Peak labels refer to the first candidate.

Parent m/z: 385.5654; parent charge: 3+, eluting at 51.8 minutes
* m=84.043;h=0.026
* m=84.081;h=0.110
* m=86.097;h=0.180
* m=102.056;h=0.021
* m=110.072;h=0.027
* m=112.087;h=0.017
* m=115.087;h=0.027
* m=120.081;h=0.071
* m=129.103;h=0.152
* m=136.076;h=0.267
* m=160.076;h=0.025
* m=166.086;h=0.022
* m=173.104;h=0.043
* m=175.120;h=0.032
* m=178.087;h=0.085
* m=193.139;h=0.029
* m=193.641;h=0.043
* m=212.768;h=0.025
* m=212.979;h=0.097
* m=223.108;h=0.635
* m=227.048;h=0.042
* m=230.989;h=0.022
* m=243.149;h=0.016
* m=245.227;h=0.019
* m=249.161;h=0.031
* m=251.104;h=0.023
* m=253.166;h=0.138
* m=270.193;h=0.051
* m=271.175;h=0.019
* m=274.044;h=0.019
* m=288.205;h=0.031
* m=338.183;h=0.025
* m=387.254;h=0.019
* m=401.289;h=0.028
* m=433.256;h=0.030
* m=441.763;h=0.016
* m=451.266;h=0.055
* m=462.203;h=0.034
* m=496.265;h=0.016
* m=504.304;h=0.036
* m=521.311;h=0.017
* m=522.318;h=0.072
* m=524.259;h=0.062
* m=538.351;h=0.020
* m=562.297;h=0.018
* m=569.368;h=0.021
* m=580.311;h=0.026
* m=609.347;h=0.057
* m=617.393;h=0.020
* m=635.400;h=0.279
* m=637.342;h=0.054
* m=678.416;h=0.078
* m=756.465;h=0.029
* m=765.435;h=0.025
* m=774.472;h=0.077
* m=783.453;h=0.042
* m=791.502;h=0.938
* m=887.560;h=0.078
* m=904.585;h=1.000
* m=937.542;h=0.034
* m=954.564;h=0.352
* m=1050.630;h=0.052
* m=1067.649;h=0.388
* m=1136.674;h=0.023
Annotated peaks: 86.097 = imm L/I; 110.072 = imm H; 112.087 = imm R-NH3; 136.076 = imm Y; 223.108 = a2; 251.104 = b2; 270.193 = y2-H2O; 271.175 = y2-NH3; 288.205 = y2; 401.289 = y3; 433.256 = internal YLR; 504.304 = internal LRPH; 538.351 = y4; 635.400 = y5; 774.472 = y6-NH3; 791.502 = y6; 887.560 = y7-NH3; 904.585 = y7; 1050.630 = y8-NH3; 1067.649 = y8
Candidate: SYLRPHLRI (very strong, 99%)
PTMs: none | Formula: C53H87N17O12 | Monoisotopic mass: 1153.6720 Da | Precursor error: +2.0 ppm | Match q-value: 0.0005 | Protein match: Zinc finger protein 557 (ZNF557, Q8N988) | Position in protein: 242-250 | Observed mass: 1153.674 Da | Order taken from the database: R8-I9

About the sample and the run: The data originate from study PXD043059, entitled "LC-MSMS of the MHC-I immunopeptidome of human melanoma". Organism: Homo sapiens. Sample details: extract: MHC class I immunoprecipitated peptides. Enzyme: none (no digestion step). Run on orbitrap.